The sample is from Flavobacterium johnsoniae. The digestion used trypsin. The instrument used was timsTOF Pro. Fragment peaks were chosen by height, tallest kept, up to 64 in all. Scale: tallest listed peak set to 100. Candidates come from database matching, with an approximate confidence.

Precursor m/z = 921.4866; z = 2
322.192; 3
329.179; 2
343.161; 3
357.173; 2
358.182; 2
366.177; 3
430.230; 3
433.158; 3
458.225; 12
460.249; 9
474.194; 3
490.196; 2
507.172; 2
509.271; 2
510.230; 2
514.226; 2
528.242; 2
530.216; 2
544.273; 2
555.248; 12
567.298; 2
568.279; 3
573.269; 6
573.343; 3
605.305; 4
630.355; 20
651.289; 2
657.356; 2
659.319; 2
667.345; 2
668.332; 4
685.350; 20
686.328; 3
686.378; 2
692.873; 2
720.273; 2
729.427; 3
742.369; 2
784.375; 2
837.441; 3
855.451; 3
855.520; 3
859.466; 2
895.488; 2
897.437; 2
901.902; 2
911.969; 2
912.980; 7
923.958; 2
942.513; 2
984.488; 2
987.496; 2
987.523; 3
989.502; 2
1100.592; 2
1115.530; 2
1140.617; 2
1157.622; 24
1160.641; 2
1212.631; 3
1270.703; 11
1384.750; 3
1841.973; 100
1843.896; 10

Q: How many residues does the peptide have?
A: 17 amino acid residues.

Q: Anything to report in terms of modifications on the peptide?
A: No reportable modification.

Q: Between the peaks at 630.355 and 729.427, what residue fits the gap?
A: The separation is 99.072, consistent with valine (V) at residue mass 99.068.

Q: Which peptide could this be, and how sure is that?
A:
1. TNIENIGLEEVGIAVDR [firm]

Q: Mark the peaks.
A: 329.179: b3, 430.230: a4, 458.225: b4, 460.249: y4, 555.248: b5-NH3, 573.343: y5, 630.355: y6, 657.356: a6, 667.345: b6-H2O, 668.332: b6-NH3, 685.350: b6, 692.873: y13 2+, 729.427: y7, 742.369: b7, 837.441: b8-H2O, 855.451: b8, 912.980: p-NH3 2+, 984.488: b9, 987.523: y9, 1100.592: y10, 1157.622: y11, 1212.631: b11, 1270.703: y12, 1384.750: y13